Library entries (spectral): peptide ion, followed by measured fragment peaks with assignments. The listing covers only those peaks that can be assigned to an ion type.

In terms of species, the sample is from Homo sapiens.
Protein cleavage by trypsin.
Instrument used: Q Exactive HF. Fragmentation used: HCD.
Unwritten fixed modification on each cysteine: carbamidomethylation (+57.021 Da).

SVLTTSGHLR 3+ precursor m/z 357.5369
158.092=94(y1-NH3) 159.113=999(a2) 175.119=641(y1) 187.108=148(b2) 288.203=192(y2) 335.684=83(y6++) 482.283=116(y4) 569.315=273(y5) 670.363=411(y6) 771.410=146(y7)
How sure: 0.99

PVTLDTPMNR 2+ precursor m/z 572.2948
169.134=999(a2) 175.119=223(y1) 197.129=380(b2) 298.176=182(b3) 500.225=79(y4-NH3) 517.256=185(y4) 563.291=70(precursor-H2O++) 618.302=560(y5) 733.328=289(y6) 846.412=216(y7)
929.449=66(y8-H2O) 947.461=767(y8) 1046.528=137(y9)
How sure: 0.99

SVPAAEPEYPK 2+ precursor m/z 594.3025
129.102=900(y1-H2O) 130.086=315(y1-NH3) 136.076=290(immonium Y) 147.113=556(y1) 159.113=571(a2) 169.097=574(b2-H2O) 187.107=148(b2) 240.134=285(PAA internal) 244.166=409(y2) 369.177=295(PAAE internal)
407.229=146(y3) 501.251=999(y9++) 633.324=609(y5) 833.404=611(y7) 904.440=475(y8) 1001.492=237(y9)
How sure: 0.99